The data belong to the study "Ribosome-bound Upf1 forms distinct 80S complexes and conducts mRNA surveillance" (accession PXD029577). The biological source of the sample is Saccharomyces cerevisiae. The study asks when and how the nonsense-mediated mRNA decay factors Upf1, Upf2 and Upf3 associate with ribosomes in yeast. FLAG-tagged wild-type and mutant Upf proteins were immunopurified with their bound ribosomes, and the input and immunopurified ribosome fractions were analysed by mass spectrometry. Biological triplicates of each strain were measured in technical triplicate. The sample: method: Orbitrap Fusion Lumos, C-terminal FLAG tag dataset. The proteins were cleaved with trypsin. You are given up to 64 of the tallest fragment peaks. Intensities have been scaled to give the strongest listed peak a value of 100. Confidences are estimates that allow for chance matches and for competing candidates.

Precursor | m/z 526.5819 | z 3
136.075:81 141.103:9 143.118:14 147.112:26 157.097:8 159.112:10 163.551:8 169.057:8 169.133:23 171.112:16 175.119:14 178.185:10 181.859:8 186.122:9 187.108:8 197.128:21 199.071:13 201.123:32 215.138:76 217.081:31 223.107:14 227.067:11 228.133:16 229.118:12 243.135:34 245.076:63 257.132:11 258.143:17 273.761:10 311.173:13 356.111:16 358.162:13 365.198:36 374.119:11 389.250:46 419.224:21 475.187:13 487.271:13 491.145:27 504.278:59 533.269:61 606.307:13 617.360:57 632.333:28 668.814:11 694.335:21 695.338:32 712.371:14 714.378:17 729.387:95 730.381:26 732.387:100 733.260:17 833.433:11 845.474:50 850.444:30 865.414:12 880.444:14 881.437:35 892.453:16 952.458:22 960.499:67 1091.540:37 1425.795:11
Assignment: LEDEMDIDLDGGKK (confident)
PTMs: none
Calculated monoisotopic mass: 1576.7291 Da
Mass error: -3.3 ppm
Protein match: Ribosome biogenesis protein ALB1 (ALB1, P47019)
Neutral mass: 1576.724 Da
Residues whose order the peaks leave open: L1-E2, G11-K13
Identified fragments:
| m/z | ion |
|---|---|
| 147.112 | y1 +K |
| 389.250 | y4 +GGK |
| 504.278 | y5 +D |
| 617.360 | y6 +L |
| 732.387 | y7 +D |
| 845.474 | y8 +I |
| 960.499 | y9 +D |
| 1091.540 | y10 +M |
| 243.135 | b2 +LE |
| 358.162 | b3 +D |
| 714.378 | y7-H2O |
| 215.138 | a2 |
| 356.111 | int EDE-H2O |
| 374.119 | int EDE |
| 475.187 | int MDID |
| 491.145 | int DEMD |